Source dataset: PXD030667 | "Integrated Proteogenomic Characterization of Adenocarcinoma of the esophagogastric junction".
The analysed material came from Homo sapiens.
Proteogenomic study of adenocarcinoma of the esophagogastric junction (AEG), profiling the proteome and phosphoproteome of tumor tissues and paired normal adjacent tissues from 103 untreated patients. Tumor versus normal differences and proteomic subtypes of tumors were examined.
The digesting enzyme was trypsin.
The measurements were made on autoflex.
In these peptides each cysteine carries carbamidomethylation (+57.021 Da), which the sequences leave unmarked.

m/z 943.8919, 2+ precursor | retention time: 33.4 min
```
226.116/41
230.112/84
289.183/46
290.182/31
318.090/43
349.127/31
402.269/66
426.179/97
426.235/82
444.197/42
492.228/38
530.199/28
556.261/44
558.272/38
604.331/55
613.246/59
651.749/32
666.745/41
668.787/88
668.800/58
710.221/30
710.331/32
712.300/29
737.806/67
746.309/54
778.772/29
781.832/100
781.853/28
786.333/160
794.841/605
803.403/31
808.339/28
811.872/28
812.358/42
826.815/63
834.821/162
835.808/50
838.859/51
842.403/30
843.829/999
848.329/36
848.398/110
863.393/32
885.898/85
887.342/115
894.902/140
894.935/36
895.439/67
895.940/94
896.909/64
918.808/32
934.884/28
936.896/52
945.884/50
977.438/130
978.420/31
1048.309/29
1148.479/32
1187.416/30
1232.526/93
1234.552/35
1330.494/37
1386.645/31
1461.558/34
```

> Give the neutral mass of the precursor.
1885.769 Da, calculated as (m/z − 1.00728) × 2.

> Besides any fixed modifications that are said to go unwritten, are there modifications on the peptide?
Yes: phosphorylation on S6.

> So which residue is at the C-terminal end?
K (lysine).

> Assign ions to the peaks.
226.116 -> internal PQ; 289.183 -> y3; 318.090 -> internal DSD; 402.269 -> y4; 426.235 -> b4; 604.331 -> y6; 710.221 -> internal PQMS(ph)GE; 746.309 -> y14-H3PO4++; 794.841 -> y15-H3PO4++; 812.358 -> b8-H3PO4; 834.821 -> y15-H2O++; 843.829 -> y15++; 848.398 -> y8; 887.342 -> y16++; 894.902 -> precursor-H3PO4++; 934.884 -> precursor-H2O++; 977.438 -> y9; 1232.526 -> y12-H3PO4; 1330.494 -> y12; 1461.558 -> y13

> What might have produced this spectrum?
LSPQMS(ph)GEEEDSDLAAK [high]

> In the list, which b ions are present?
b4.

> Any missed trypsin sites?
None present.

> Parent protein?
Huntingtin (HTT, P42858), residues 1869 to 1885.

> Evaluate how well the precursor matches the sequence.
Error +2.1 ppm vs. calculated m/z 943.8899.